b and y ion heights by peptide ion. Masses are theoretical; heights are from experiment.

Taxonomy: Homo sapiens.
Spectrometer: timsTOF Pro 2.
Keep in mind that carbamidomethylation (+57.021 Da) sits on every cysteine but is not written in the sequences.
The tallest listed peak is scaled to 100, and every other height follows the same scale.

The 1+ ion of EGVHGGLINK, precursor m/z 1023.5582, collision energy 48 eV
mz:423.199 ab:17 = b4+
mz:537.242 ab:75 = b6+
mz:544.345 ab:19 = y5+
mz:601.367 ab:39 = y6+
mz:650.326 ab:22 = b7+
mz:738.426 ab:80 = y7+
mz:763.410 ab:100 = b8+
mz:877.453 ab:54 = b9+
mz:894.516 ab:41 = y9+

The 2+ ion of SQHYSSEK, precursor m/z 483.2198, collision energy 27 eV
mz:216.098 ab:22 = b2+
mz:276.155 ab:57 = y2+
mz:353.157 ab:20 = b3+
mz:363.187 ab:39 = y3+
mz:450.219 ab:55 = y4+
mz:516.220 ab:21 = b4+
mz:603.252 ab:39 = b5+
mz:613.283 ab:41 = y5+
mz:690.284 ab:11 = b6+
mz:750.342 ab:100 = y6+
mz:819.327 ab:29 = b7+
mz:878.400 ab:26 = y7+

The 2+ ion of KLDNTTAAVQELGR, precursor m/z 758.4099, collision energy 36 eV
mz:345.224 ab:44 = y3+
mz:357.213 ab:87 = b3+
mz:474.267 ab:100 = y4+
mz:572.304 ab:40 = b5+
mz:602.326 ab:87 = y5+
mz:673.352 ab:19 = b6+
mz:701.394 ab:94 = y6+
mz:744.389 ab:79 = b7+
mz:772.431 ab:21 = y7+
mz:843.468 ab:88 = y8+
mz:914.494 ab:50 = b9+
mz:944.516 ab:88 = y9+

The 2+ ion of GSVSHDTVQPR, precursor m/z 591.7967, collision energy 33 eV
mz:272.172 ab:31 = y2+
mz:331.161 ab:28 = b4+
mz:400.230 ab:18 = y3+
mz:468.220 ab:14 = b5+
mz:499.299 ab:9 = y4+
mz:583.247 ab:33 = b6+
mz:600.346 ab:9 = y5+
mz:684.295 ab:20 = b7+
mz:715.373 ab:100 = y6+
mz:783.363 ab:20 = b8+
mz:852.432 ab:40 = y7+
mz:911.422 ab:19 = b9+
mz:939.464 ab:21 = y8+

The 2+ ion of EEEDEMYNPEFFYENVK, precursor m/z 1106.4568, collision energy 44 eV
mz:246.181 ab:54 = y2+
mz:259.092 ab:39 = b2+
mz:388.135 ab:64 = b3+
mz:489.267 ab:92 = y4+
mz:503.162 ab:56 = b4+
mz:632.205 ab:100 = b5+
mz:652.330 ab:66 = y5+
mz:763.245 ab:98 = b6+
mz:799.398 ab:16 = y6+
mz:926.308 ab:33 = b7+
mz:946.467 ab:16 = y7+
mz:1040.351 ab:57 = b8+
mz:1172.562 ab:20 = y9+
mz:1449.668 ab:34 = y11+

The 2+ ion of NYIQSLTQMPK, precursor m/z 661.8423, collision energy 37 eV
mz:244.166 ab:68 = y2+
mz:278.114 ab:40 = b2+
mz:375.206 ab:50 = y3+
mz:391.198 ab:67 = b3+
mz:503.265 ab:36 = y4+
mz:519.256 ab:18 = b4+
mz:604.312 ab:24 = y5+
mz:606.288 ab:7 = b5+
mz:717.396 ab:32 = y6+
mz:719.372 ab:17 = b6+
mz:804.428 ab:93 = y7+
mz:932.487 ab:100 = y8+
mz:948.479 ab:11 = b8+
mz:1045.571 ab:17 = y9+
mz:1079.519 ab:20 = b9+

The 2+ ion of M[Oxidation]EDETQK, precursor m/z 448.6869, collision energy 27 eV
mz:275.171 ab:35 = y2+
mz:277.085 ab:100 = b2+
mz:376.219 ab:51 = y3+
mz:505.262 ab:83 = y4+
mz:521.155 ab:36 = b4+
mz:620.289 ab:35 = y5+
mz:749.331 ab:49 = y6+

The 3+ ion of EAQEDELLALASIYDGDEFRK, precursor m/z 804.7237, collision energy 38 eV
mz:573.215 ab:33 = b5+
mz:650.812 ab:86 = y11++
mz:702.258 ab:16 = b6+
mz:707.354 ab:30 = y12++
mz:742.873 ab:100 = y13++
mz:751.373 ab:32 = y6+
mz:799.415 ab:64 = y14++
mz:855.957 ab:61 = y15++
mz:866.400 ab:28 = y7+
mz:920.478 ab:13 = y16++
mz:928.426 ab:34 = b8+
mz:977.991 ab:17 = y17++
mz:1042.513 ab:63 = y18++

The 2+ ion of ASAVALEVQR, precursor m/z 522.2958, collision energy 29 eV
mz:230.114 ab:41 = b3+
mz:329.182 ab:54 = b4+
mz:402.246 ab:100 = y3+
mz:531.289 ab:22 = y4+
mz:644.373 ab:62 = y5+
mz:715.410 ab:65 = y6+
mz:814.478 ab:30 = y7+

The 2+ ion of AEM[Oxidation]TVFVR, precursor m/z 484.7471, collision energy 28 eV
mz:201.087 ab:20 = b2+
mz:274.187 ab:38 = y2+
mz:348.122 ab:24 = b3+
mz:421.256 ab:51 = y3+
mz:449.170 ab:6 = b4+
mz:520.324 ab:77 = y4+
mz:548.238 ab:7 = b5+
mz:621.372 ab:100 = y5+
mz:768.407 ab:62 = y6+
mz:897.450 ab:13 = y7+

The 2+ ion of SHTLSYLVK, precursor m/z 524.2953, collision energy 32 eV
mz:225.098 ab:100 = b2+
mz:609.361 ab:18 = y5+
mz:689.325 ab:44 = b6+
mz:722.445 ab:18 = y6+
mz:802.409 ab:55 = b7+
mz:823.492 ab:18 = y7+

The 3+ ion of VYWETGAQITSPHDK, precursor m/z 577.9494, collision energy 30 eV
mz:262.140 ab:21 = y2+
mz:263.139 ab:24 = b2+
mz:399.199 ab:33 = y3+
mz:399.211 ab:43 = y7++
mz:449.218 ab:27 = b3+
mz:463.241 ab:44 = y8++
mz:496.251 ab:48 = y4+
mz:498.759 ab:40 = y9++
mz:527.270 ab:33 = y10++
mz:577.794 ab:32 = y11++
mz:578.261 ab:16 = b4+
mz:583.283 ab:28 = y5+
mz:642.315 ab:15 = y12++
mz:679.309 ab:16 = b5+
mz:684.331 ab:100 = y6+
mz:735.355 ab:25 = y13++
mz:735.854 ab:14 = b13++
mz:736.330 ab:7 = b6+
mz:797.415 ab:57 = y7+
mz:807.367 ab:20 = b7+
mz:925.474 ab:28 = y8+
mz:935.426 ab:21 = b8+
mz:996.511 ab:23 = y9+
mz:1053.532 ab:15 = y10+
mz:1154.580 ab:17 = y11+
mz:1283.623 ab:24 = y12+

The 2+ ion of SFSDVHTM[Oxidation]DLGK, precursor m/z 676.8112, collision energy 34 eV
mz:235.108 ab:98 = b2+
mz:317.218 ab:100 = y3+
mz:322.140 ab:89 = b3+
mz:432.245 ab:39 = y4+
mz:536.235 ab:88 = b5+
mz:579.281 ab:50 = y5+
mz:673.294 ab:16 = b6+
mz:680.328 ab:36 = y6+
mz:774.342 ab:69 = b7+
mz:817.387 ab:83 = y7+
mz:1036.404 ab:16 = b9+
mz:1118.515 ab:75 = y10+
mz:1149.488 ab:36 = b10+
mz:1206.510 ab:17 = b11+